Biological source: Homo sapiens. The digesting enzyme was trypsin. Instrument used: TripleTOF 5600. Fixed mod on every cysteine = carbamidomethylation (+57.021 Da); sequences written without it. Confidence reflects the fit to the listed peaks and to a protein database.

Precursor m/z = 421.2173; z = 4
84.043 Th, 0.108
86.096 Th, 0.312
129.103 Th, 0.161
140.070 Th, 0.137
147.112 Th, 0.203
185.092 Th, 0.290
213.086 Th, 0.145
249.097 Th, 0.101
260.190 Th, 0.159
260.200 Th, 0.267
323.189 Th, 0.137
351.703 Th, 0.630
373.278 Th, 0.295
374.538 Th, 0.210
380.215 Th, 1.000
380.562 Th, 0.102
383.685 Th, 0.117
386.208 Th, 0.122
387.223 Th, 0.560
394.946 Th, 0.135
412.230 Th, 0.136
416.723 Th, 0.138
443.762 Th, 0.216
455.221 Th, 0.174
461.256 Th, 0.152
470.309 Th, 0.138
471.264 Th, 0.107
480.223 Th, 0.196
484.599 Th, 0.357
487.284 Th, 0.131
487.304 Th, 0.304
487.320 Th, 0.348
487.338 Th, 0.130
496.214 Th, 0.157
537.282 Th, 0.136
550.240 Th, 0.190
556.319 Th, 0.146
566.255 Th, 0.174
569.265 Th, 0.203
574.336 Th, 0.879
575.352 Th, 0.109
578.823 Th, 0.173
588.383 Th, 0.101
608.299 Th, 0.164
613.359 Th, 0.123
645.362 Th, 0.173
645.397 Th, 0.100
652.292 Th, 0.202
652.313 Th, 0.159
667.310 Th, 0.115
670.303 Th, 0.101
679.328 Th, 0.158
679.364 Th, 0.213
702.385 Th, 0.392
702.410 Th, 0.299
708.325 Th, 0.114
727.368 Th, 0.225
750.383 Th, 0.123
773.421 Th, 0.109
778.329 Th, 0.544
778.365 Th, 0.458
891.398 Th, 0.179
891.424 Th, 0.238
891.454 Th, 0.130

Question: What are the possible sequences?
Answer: ETAEHLDLAGASSRPK (99%)

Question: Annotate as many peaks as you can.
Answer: {"y1 +K": 147.112, "y4 +SRP": 487.304, "y5 +S": 574.336, "y6 +A": 645.362, "y6 2+": 323.189, "y7 +G": 702.385, "y7 2+": 351.703, "y8 +A": 773.421, "y8 2+": 387.223, "y9 2+ +L": 443.762, "y14 3+": 484.599, "b8 2+": 455.221, "y1-H2O": 129.103, "y5-H2O": 556.319, "b2-H2O": 213.086, "b7-H2O": 778.329, "b8-H2O": 891.424, "parent-H2O 4+": 416.723, "imm(L/I)": 86.096}

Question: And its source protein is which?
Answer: Liprin-beta-1 (PPFIBP1, Q86W92), residues 550 to 565.

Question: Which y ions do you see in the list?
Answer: y1, y4, y5, y6, y7, y8, y9 and y14.

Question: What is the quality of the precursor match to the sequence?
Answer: The error is -1.8 ppm, given a calculated m/z of 421.2181.

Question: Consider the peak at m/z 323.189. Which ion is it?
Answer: m/z 323.189 is y6 2+: the last 6 residues (ASSRPK), charge 2+.